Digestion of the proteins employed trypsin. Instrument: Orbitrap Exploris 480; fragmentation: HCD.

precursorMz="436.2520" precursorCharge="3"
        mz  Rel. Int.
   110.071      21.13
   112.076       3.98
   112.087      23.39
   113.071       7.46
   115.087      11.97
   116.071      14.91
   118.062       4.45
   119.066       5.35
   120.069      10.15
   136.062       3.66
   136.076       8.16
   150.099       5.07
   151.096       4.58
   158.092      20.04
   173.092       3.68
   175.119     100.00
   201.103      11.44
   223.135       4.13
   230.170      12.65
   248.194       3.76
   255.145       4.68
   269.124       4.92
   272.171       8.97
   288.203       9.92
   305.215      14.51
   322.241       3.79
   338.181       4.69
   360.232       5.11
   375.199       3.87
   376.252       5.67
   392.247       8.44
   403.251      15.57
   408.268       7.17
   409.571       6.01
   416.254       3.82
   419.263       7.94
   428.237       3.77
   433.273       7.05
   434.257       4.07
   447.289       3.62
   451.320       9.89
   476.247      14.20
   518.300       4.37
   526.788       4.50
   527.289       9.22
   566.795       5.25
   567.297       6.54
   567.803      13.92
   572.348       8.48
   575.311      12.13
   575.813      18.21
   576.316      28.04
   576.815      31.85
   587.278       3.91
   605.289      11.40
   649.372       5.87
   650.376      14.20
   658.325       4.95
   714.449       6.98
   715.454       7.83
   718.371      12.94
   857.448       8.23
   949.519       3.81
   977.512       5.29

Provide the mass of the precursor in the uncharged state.
Subtract 1.00728 from the m/z and multiply the result by 3: 1305.734 Da.

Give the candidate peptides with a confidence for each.
(tmtpro)-QRLETAER, secure

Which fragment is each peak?
imm(R-NH3) 112.087
y1-NH3 158.092
y1 175.119
cleaved tag 305.215
y3 375.199
b4++ 416.254
b1 433.273
y4 476.247
b2-NH3 572.348
y5-H2O 587.278
y5 605.289
y6 718.371
y7-NH3 857.448

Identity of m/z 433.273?
mz=433.273; ion=b1; description=the first residue (Q), charge 1+

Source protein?
Mediator of RNA polymerase II transcription subunit 7 (MED7, O43513), residues 145 to 152.